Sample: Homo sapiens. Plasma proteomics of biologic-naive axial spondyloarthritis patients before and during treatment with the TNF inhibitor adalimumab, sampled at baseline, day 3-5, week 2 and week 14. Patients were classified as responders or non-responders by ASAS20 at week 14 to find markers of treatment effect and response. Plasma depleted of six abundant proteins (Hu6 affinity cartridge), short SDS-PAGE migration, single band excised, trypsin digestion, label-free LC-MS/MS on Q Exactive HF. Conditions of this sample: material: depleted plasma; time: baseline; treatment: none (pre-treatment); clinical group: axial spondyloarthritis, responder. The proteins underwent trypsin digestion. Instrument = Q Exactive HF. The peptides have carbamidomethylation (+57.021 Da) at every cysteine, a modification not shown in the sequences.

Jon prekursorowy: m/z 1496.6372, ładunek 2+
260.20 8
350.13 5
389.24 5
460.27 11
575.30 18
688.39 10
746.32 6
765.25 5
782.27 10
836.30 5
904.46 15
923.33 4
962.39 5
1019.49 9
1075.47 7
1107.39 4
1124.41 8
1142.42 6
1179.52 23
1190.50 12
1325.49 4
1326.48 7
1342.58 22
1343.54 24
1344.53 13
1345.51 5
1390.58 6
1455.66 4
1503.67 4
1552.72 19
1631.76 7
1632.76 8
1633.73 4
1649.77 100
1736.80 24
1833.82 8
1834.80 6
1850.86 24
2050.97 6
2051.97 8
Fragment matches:
260.20  y2
389.24  y3
460.27  y4
575.30  y5
688.39  y6
904.46  y8
1019.49  y9
1179.52  y10
1342.58  y11
1455.66  y12
1552.72  y13
1649.77  y14
1736.80  y15
1850.86  y16
2050.97  y18
350.13  b3
782.27  b7
1142.42  b10
1631.76  y14-H2O
1632.76  y14-NH3
1833.82  y16-NH3
765.25  b7-NH3
1124.41  b10-H2O
1325.49  b12-H2O
1326.48  b12-NH3
746.32  int. PPLYCD
2051.97  y18+i
ID: SDFASNCCSINSPPLYCDSEIDAELK
ID confidence: 99%
Lower-ranked matches: none found
Modified residues: only the fixed ones | Matched intensity: 79% | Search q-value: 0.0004 | Source protein: Vitamin D-binding protein (GC, P02774) | Residues: 446-471 | Residues the ladder does not order: S1-F3, A4-C7, S9-I10, S19-E20, L25-K26